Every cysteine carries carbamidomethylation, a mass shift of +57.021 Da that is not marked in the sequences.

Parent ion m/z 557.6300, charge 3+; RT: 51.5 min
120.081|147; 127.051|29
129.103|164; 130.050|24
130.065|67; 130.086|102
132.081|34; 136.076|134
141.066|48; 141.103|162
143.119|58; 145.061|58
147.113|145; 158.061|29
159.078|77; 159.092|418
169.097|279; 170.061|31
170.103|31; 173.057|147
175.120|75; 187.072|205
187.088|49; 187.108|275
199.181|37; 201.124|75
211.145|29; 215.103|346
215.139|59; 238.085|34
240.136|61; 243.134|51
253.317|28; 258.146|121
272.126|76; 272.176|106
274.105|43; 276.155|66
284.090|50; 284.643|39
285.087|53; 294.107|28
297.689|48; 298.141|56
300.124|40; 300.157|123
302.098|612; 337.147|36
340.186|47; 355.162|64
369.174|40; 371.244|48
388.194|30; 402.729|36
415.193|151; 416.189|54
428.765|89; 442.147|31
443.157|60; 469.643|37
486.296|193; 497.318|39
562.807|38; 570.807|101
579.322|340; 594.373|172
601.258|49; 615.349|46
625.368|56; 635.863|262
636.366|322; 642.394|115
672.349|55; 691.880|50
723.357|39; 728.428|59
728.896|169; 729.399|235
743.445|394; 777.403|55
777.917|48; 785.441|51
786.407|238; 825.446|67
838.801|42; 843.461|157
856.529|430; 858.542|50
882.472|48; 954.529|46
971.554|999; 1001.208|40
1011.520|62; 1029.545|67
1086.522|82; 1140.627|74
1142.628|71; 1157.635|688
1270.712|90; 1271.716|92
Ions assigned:
971.554,y8
1157.635,y9
302.098,int(DGE)
856.529,y7
159.092,imm. W
743.445,y6
215.103,b2
579.322,y9²⁺
636.366,y10²⁺ 13C
187.108,a2
635.863,y10²⁺
786.407,y13²⁺
729.399,y12²⁺ 13C
187.072,int(GE)
486.296,y4
728.896,y12²⁺
129.103,y1-H2O
173.057,int(DG)
147.113,y1
300.157,int(GEL)
258.146,y2-H2O
642.394,y5
130.086,y1-NH3
570.807,y9-NH3²⁺
1271.716,y10 13C
1270.712,y10
428.765,y7²⁺
159.078,int(GE-CO)
272.126,b3
276.155,y2
215.139,int(LT)
145.061,int(DG-CO)
625.368,y5-NH3
777.403,y13-H2O²⁺
243.134,int(EL)
284.090,int(DGE-H2O)
691.880,y11-NH3²⁺
371.244,int(LTR)
340.186,int(PLE)
954.529,y8-NH3
211.145,int(PL)
Peptide call: VDGELWDLTRPLEK (confidence 99%)
Molecular formula: C75H119N19O24
Bond coverage: 12 of 13
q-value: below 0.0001
Precursor neutral mass: 1669.868 Da
Residues the ladder does not order: P11-L12

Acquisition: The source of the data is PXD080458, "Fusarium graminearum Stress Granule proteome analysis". The sample under study is from Fusarium graminearum. Sample conditions: extract: stress granule-enriched fraction. Enzyme: trypsin. The experiment used Q Exactive as its mass spectrometer.